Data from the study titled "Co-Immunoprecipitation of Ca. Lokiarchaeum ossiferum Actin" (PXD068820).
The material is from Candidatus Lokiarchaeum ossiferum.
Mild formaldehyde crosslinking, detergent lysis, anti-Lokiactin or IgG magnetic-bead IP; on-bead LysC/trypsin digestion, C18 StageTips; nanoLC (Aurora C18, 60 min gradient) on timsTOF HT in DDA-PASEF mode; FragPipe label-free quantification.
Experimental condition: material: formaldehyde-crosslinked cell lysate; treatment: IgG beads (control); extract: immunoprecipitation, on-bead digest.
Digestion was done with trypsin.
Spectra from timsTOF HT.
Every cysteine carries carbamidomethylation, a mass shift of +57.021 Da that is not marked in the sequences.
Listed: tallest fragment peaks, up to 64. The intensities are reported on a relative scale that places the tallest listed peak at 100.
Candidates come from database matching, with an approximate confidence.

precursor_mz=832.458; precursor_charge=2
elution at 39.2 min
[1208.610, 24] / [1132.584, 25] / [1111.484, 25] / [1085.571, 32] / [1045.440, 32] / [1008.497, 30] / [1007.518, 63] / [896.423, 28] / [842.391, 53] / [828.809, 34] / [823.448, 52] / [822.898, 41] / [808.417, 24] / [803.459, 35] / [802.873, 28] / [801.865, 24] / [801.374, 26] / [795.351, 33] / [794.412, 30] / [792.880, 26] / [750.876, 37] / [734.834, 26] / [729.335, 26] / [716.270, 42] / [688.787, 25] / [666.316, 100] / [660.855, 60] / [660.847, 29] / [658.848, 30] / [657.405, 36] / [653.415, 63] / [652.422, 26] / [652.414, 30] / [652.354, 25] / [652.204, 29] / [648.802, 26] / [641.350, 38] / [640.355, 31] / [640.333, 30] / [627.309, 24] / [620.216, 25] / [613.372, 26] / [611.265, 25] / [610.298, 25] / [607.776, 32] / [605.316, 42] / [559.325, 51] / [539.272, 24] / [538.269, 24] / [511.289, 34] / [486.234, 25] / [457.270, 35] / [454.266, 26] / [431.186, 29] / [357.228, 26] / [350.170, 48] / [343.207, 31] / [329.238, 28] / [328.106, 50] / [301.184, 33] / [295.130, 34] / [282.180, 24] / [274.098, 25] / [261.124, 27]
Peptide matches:
#1 KAGVTTVIVEGAEAYR	90%
Molecular formula: C73H122N20O24 | Theoretical neutral mass: 1662.8941 Da | Protein match: Dihydromethanophenazine:CoB--CoM heterodisulfide reductase subunit D (NEF87_000687, A0ABY6HLL8) | Species: Candidatus Lokiarchaeum | Observed mass: 1662.901 Da
Interpreted peaks:
538.27: y4
666.32: y6
795.35: y7
1007.52: y9
457.27: b5
657.41: b7
640.36: b7-NH3
823.45: precursor-H2O++